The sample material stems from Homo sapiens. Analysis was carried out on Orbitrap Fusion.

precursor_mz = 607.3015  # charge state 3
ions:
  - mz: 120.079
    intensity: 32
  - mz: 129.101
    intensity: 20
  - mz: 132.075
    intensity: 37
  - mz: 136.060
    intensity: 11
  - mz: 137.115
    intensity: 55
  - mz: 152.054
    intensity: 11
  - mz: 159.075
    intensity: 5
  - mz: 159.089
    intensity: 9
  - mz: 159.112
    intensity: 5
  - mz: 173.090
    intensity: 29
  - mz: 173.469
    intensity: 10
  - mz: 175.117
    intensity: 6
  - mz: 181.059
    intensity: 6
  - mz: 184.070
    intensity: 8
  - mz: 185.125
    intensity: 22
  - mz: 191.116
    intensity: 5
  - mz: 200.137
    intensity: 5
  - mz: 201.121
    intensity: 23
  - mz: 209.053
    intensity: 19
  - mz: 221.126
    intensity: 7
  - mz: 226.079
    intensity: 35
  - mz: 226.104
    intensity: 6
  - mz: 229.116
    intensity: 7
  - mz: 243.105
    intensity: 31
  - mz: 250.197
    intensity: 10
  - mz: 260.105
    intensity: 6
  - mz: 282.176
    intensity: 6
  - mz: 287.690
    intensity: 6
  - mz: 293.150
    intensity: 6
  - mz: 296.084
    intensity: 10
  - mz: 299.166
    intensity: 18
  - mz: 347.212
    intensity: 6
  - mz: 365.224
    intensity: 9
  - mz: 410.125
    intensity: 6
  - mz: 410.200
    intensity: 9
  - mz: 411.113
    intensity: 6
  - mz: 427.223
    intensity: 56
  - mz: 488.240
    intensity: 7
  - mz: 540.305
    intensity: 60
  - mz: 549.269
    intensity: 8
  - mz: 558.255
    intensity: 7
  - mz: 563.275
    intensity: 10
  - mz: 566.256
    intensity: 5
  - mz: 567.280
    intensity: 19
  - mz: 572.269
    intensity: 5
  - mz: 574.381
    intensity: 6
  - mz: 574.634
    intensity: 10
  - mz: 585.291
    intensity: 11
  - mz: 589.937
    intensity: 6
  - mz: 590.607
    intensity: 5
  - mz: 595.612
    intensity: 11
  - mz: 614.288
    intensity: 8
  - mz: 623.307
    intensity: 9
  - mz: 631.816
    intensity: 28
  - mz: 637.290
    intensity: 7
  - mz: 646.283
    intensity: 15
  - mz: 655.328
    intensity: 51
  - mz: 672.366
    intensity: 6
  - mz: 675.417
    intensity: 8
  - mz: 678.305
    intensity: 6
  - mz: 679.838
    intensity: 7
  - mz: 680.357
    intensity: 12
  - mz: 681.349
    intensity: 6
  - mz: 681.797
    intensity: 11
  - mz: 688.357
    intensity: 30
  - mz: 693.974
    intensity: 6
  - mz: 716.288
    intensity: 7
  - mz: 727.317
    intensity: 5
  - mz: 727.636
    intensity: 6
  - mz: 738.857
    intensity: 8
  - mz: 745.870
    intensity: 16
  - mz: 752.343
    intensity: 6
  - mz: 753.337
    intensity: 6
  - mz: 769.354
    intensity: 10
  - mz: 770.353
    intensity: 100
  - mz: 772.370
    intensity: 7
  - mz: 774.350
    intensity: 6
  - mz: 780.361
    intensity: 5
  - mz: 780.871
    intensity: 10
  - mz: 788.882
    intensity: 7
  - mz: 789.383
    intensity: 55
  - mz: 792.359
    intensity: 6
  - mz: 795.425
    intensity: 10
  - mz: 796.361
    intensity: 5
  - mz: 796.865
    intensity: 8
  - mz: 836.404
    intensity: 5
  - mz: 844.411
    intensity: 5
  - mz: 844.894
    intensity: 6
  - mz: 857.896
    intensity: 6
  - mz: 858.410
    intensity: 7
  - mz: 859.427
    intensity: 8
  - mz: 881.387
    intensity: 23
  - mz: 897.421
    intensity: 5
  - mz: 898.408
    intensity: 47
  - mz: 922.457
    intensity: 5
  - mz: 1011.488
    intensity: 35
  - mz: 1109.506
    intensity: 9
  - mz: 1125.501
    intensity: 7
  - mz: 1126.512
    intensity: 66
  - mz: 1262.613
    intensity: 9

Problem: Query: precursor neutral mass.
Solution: 1818.883 Da, from (m/z − 1.00728) × 3.

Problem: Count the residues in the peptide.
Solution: Peptide length = 15 residues.

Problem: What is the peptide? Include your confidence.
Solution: NQSDLK(+8)DLQDDIQNR(+10) (firm)

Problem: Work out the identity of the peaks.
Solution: y6 770.353, y9 1126.512, y4 540.305, y3 427.223, y13²⁺ 789.383, y5 655.328, y7 898.408, b2-NH3 226.079, y8 1011.488, b2 243.105, y11²⁺ 688.357, y10²⁺ 631.816, y7-NH3 881.387, internal-DL-CO 201.121, y1 185.125, y2 299.166, y12²⁺ 745.870, y13-NH3²⁺ 780.871, internal-LK(+8) 250.197, y3-NH3 410.200, y9-NH3 1109.506, y10-NH3²⁺ 623.307, internal-DLK(+8) 365.224, y10 1262.613, y11-NH3²⁺ 679.838, internal-DL 229.116, b7-NH3 792.359, y14-NH3²⁺ 844.894, y6-NH3 753.337, y6-H2O 752.343, y14-H2O²⁺ 844.411, b8 922.457

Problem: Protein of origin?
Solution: Microtubule-actin cross-linking factor 1, isoforms 1/2/3/4/5 (MACF1, Q9UPN3), residues 3655 to 3669.

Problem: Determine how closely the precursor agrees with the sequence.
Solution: The m/z calculates to 607.3015, so the error is 0.0 ppm.